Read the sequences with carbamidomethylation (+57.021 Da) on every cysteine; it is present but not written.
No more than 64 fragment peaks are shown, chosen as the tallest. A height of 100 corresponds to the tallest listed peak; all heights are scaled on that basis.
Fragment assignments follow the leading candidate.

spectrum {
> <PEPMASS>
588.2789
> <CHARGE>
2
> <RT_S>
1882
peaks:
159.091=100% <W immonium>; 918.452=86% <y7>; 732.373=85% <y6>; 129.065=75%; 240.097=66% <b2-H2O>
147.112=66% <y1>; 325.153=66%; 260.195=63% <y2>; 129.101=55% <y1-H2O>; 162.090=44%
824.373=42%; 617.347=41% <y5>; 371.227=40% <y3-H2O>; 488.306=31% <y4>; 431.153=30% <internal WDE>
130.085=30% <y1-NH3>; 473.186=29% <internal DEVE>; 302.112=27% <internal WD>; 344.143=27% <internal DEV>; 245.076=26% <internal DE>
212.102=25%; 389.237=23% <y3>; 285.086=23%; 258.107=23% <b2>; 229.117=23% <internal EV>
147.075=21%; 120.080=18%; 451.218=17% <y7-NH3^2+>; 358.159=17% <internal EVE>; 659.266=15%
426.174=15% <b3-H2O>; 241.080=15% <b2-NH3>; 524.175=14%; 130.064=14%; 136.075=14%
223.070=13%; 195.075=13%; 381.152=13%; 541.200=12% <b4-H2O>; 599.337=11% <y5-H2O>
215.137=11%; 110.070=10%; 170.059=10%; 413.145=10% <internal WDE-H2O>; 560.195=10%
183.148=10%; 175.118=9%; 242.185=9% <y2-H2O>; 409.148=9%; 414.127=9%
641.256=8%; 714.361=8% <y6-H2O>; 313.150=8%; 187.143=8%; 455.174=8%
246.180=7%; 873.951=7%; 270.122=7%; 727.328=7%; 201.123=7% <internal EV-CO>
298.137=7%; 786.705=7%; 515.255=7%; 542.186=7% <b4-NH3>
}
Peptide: EQWDEVEIK [99%]
Modifications: none | Precursor mass error: -6.3 ppm | Intensity explained: 64% | Cleavages seen: 7 of 8 | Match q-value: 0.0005 | Protein's organism: Flavobacterium johnsoniae | Observed mass: 1174.543 Da

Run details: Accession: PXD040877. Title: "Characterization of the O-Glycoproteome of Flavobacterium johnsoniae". The sample derives from Flavobacterium johnsoniae UW101. Sample details: strain: UW101; material: soluble fraction; extract: SDS-PAGE gel bands, trypsin digest. Cleavage enzyme: trypsin. Instrument of acquisition: Orbitrap Fusion Lumos.